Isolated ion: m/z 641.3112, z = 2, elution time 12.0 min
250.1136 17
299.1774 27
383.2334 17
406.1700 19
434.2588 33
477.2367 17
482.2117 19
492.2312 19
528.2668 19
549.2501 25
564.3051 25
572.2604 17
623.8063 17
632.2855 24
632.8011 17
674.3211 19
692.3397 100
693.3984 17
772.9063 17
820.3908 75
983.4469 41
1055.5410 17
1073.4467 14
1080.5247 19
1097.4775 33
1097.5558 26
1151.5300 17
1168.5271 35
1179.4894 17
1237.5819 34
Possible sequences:
#1 IANYQSQTGGSR 99%
Chemical formula: C52H84N18O20; Calculated mass: 1280.6109 Da; Cleavages seen: 6 of 11
Peak identities: 406.1700 [NYQ internal] | 477.2367 [y5] | 492.2312 [y9++] | 549.2501 [y10++] | 632.8011 [parent-NH3++] | 674.3211 [y7-H2O] | 692.3397 [y7] | 820.3908 [y8] | 983.4469 [y9] | 1097.4775 [y10] | 1151.5300 [y11-NH3] | 1168.5271 [y11]

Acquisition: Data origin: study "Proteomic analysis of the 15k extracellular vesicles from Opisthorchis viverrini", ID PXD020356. Species sampled: Opisthorchis viverrini. Sample conditions: material: extracellular vesicles pelleting at 15,000 g (microvesicles); extract: EV cargo (luminal) proteins. The enzyme used for digestion was trypsin. Instrument for these spectra: TripleTOF 6600.